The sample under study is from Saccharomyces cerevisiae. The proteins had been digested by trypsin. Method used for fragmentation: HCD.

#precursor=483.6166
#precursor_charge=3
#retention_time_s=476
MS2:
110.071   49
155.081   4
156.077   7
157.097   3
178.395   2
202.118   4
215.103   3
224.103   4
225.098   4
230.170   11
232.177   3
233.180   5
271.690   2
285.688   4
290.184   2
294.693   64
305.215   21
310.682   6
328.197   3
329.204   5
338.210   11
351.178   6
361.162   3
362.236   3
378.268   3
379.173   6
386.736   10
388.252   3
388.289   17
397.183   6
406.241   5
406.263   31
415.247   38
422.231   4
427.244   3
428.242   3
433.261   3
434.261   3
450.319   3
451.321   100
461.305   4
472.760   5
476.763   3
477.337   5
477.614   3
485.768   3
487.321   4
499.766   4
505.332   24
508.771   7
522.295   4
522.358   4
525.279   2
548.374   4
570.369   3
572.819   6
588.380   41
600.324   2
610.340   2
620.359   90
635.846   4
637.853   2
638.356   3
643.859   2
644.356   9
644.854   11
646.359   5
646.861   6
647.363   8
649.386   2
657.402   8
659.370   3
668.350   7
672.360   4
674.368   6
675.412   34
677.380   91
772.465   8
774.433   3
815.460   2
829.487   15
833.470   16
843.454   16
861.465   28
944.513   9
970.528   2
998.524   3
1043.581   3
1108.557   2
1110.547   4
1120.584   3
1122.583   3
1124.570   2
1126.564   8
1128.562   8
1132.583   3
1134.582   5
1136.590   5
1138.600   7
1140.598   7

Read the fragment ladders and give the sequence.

Taking the precursor at m/z 483.6166 with its charge of 3+, we get a neutral mass of 1447.828 Da.

The y series goes from the C-terminus, and its starting value is water plus a proton (19.018):
y1 451.321: +432.303 = K(+304.21)
y2 588.380: +137.059 = H
y3 675.412: +87.032 = S
y4 772.465: +97.053 = P
y5 829.487: +57.022 = G
y6 944.513: +115.026 = D
y7 1043.581: +99.068 = V
Mass difference, last y ion to MH+: 405.25 = T with the terminal +304.21

In the b series, reading runs from the N-terminus and begins at a proton (1.007):
b1 406.263: +405.256 = T with the terminal +304.21
b2 505.332: +99.069 = V
b3 620.359: +115.027 = D
b4 677.380: +57.021 = G
b5 774.433: +97.053 = P
b6 861.465: +87.032 = S
b7 998.524: +137.059 = H
Subtract the last b ion from the whole peptide (MH+, less water): 432.30 = K(+304.21)

With a calculated mass of 1447.828 Da, (+304.21)-TVDGPSHK(+304.21) is the matched peptide.

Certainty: almost certain, 99%
Peak labels:
451.321: y1
677.380: b4
620.359: b3
294.693: y2++
110.071: H immonium
588.380: y2
415.247: y5++
675.412: y3
406.263: b1
861.465: b6
505.332: b2
305.215: intact tag
843.454: b6-H2O
833.470: a6
829.487: y5
338.210: y3++
386.736: y4++
944.513: y6
657.402: y3-H2O
772.465: y4
379.173: internal GPSH
472.760: y6++
329.204: y3-H2O++
406.241: y5-H2O++
477.337: a2
487.321: b2-H2O
499.766: b7++
522.295: y7++
155.081: internal GP
225.098: internal SH
477.614: precursor-H2O+++
659.370: b4-H2O
774.433: b5
378.268: a1
1043.581: y7
570.369: y2-H2O
998.524: b7
215.103: internal VD
970.528: a7
649.386: a4